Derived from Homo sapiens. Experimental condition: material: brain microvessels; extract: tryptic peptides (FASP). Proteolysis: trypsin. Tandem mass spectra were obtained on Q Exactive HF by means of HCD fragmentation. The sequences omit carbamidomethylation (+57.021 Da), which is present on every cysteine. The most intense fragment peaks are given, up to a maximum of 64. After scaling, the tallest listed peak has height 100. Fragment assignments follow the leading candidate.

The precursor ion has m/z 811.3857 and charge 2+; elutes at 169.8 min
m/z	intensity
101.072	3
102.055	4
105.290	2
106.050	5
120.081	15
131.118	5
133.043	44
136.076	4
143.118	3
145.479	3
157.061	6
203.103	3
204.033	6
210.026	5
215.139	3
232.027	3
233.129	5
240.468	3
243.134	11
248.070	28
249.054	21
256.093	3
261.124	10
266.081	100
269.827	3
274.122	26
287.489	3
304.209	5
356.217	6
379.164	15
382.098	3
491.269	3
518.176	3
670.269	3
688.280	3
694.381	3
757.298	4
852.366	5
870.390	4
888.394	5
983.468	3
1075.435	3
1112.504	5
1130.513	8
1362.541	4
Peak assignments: 106.050 y1 +S; 266.081 y2 +C; 379.164 y3 +I; 688.280 b7; 888.394 b9 +SL; 1130.513 b11 +IE; 248.070 y2-H2O; 670.269 b7-H2O; 757.298 b8-H2O; 870.390 b9-H2O; 983.468 b10-H2O; 1112.504 b11-H2O; 143.118 a2; 215.139 IE-CO internal; 243.134 IE internal; 274.122 IC internal; 356.217 LIE internal; 102.055 Imm-E; 133.043 Imm-C(cam)
Rank 1: GLGTDEDSLIEIICS (0.90)
Modified residues: only the fixed ones
Error: +1.0 ppm
Cleavages seen: 6 of 14
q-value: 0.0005
Observed mass: 1620.757 Da
Order not shown by the fragments: G1-D7, S8-L9, I10-E11